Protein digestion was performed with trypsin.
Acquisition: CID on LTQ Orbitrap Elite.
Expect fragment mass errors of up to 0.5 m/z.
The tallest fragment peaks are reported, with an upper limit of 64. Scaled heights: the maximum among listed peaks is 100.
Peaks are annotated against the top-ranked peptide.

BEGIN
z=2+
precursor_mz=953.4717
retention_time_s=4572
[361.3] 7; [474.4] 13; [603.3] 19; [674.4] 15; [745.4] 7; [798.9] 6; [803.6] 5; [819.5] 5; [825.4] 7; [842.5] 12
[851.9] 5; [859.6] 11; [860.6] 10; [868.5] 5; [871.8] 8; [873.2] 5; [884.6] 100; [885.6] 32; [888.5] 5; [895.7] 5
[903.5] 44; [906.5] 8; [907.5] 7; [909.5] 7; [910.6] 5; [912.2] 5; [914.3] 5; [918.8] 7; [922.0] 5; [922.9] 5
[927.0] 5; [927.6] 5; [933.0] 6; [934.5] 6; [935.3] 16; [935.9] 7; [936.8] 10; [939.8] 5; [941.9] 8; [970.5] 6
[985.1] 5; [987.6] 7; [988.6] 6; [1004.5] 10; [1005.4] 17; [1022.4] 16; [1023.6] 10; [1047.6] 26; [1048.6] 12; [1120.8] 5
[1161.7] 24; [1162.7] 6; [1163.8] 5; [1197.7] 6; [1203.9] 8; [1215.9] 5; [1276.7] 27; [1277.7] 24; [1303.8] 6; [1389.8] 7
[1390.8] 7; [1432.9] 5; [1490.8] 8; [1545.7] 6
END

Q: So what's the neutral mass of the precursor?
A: Computed: 1904.929 Da. Method: (m/z − 1.00728) × 2.

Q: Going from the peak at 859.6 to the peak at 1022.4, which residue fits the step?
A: The distance between the peaks is 162.8, which fits the residue mass of tyrosine (Y), 163.1.

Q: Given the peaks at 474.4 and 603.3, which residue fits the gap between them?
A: A gap of 128.9 fits glutamate (E), residue mass 129.0.

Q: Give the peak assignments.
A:
361.3,y2+ +WR
474.4,y3+ +L
603.3,y4+ +E
674.4,y5+ +A
884.6,y7+ +PL
1047.6,y8+ +Y
1161.7,y9+ +N
1276.7,y10+ +D
1389.8,y11+ +L
1490.8,y12+ +T
803.6,y13++ +D
903.5,y15++ +SN
745.4,b7+
859.6,b8+ +N
1022.4,b9+ +Y
1303.8,b12+ +PLA
1545.7,b14+ +EL
842.5,b8-NH3+
1004.5,b9-H2O+
1005.4,b9-NH3+
885.6,y7+ 13C
1023.6,b9+ 13C
1048.6,y8+ 13C
1162.7,y9+ 13C
1277.7,y10+ 13C
1390.8,y11+ 13C

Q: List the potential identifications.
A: VSNDTLDNYPLAELWR
Match probability: 0.99

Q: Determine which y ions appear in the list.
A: y2, y3, y4, y5, y7, y8, y9, y10, y11, y12, y13 and y15.

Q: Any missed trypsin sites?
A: Count: 0.

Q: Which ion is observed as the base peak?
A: m/z 884.6 is identified as y7+, representing the last 7 residues (PLAELWR), charge 1+.